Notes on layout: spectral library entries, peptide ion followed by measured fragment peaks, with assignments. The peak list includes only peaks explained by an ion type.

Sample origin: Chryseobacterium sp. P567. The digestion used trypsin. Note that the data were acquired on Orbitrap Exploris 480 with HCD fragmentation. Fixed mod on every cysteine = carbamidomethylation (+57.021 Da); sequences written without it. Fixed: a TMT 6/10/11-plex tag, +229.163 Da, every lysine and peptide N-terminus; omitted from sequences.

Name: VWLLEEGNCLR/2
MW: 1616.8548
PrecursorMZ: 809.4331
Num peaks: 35
112.087 3 imm R-NH3
133.043 7 imm C(cam)
158.092 7 y1-NH3
159.092 7 imm W
175.119 29 y1
230.170 100 intact tag
271.175 4 y2-NH3
272.173 6 WL-CO internal
288.203 6 y2
300.170 4 WL internal
301.244 47 a1
329.239 62 b1
431.206 6 y3-NH3
448.229 3 y3
487.323 5 a2
515.318 36 b2
545.248 4 y4-NH3
600.404 5 a3
602.269 3 y5-NH3
619.297 33 y5
628.402 34 b3
741.485 24 b4
748.339 20 y6
800.425 6 precursor-H2O++
842.530 4 a5
870.526 23 b5
877.381 17 y7
990.466 31 y8
999.570 13 b6
1056.594 7 b7
1103.550 31 y9
1170.635 9 b8
1272.601 3 y10-NH3
1289.630 76 y10
1330.665 5 b9
Confidence: 0.99

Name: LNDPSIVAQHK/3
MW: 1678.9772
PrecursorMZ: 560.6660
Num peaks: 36
110.071 48 imm H
143.118 3 VA-CO internal
167.081 4 PS-H2O internal
171.113 4 VA internal
185.092 4 PS internal
200.103 3 AQ internal
230.170 42 intact tag
257.171 46 y2++
298.176 3 PSI internal
312.687 26 y3-NH3++
343.255 6 b1
348.205 4 y4-NH3++
356.718 17 y4++
376.276 83 y1
406.253 8 y5++
457.297 9 b2
513.334 87 y2
554.838 7 y8++
572.324 100 b3
623.382 11 y3-H2O
624.366 24 y3-NH3
641.392 28 y3
669.376 5 b4
695.403 7 y4-NH3
712.430 55 y4
728.414 10 a5
738.398 60 b5-H2O
756.408 97 b5
794.472 4 y5-NH3
811.497 22 y5
841.497 25 a6
851.484 6 b6-H2O
869.492 60 b6
968.562 18 b7
1039.599 14 b8
1167.660 9 b9
Confidence: 0.99

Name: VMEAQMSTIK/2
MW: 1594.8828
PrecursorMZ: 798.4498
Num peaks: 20
230.170 100 intact tag
301.244 28 a1
329.239 38 b1
376.276 47 y1
460.280 15 b2
489.360 12 y2
561.327 8 a3
589.322 27 b3
590.409 10 y3
632.366 4 a4
660.359 14 b4
677.443 13 y4
788.417 20 b5
808.478 11 y5
936.542 6 y6
1006.486 7 b7
1089.528 4 b8-H2O
1107.538 5 b8
1136.618 5 y8
1267.663 10 y9
Confidence: 0.99

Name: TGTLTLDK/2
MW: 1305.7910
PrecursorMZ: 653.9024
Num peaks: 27
230.170 91 intact tag
303.223 10 a1
331.218 23 b1
376.276 100 y1
388.239 13 b2
461.292 9 a3
471.276 3 b3-H2O
474.276 2 y2-NH3
489.287 26 b3
491.302 23 y2
574.377 9 a4
584.360 3 b4-H2O
602.371 21 b4
604.386 18 y3
644.897 34 precursor-H2O++
675.422 3 a5
685.404 4 b5-H2O
703.419 25 b5
705.434 32 y4
788.507 3 a6
798.491 5 b6-H2O
816.502 14 b6
818.517 14 y5
913.524 3 b7-H2O
919.566 9 y6
931.528 63 b7
976.586 28 y7
Confidence: 0.99